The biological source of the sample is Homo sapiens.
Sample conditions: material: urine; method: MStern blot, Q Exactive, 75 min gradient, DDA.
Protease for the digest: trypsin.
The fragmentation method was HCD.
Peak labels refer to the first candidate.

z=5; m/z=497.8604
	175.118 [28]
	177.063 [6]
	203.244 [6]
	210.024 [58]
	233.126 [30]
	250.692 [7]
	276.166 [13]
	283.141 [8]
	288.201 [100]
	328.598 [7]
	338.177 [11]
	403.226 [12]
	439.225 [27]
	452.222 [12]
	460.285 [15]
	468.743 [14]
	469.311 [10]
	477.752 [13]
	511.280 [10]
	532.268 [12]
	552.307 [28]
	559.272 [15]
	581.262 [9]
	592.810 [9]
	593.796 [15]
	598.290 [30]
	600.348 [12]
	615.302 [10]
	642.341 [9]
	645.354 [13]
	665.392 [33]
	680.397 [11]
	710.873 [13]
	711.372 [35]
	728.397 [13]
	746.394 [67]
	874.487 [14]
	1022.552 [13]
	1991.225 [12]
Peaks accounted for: 175.118 y1, 276.166 FK internal, 288.201 y2, 403.226 y3, 452.222 b4-17, 468.743 b8-18^2+, 477.752 b8^2+, 511.280 y8^2+, 532.268 y4, 559.272 b9^2+, 581.262 b5-17, 592.810 y9^2+, 593.796 b10-18^2+, 598.290 b5, 645.354 y5, 711.372 b6, 728.397 y6-18, 746.394 y6, 874.487 y7
Candidates, best first:
1. QRPSEIKDYSPYFKTIEDLR [0.99]
Error: +0.3 ppm; Intensity explained: 57%; Bond coverage: 13 of 19; From protein: Keratin, type I cytoskeletal 16 (KRT16, P08779); Protein positions: 156-175; Observed mass: 2484.266 Da; Stretches of unproven order: Q1-E5, K7-D8, S10-P11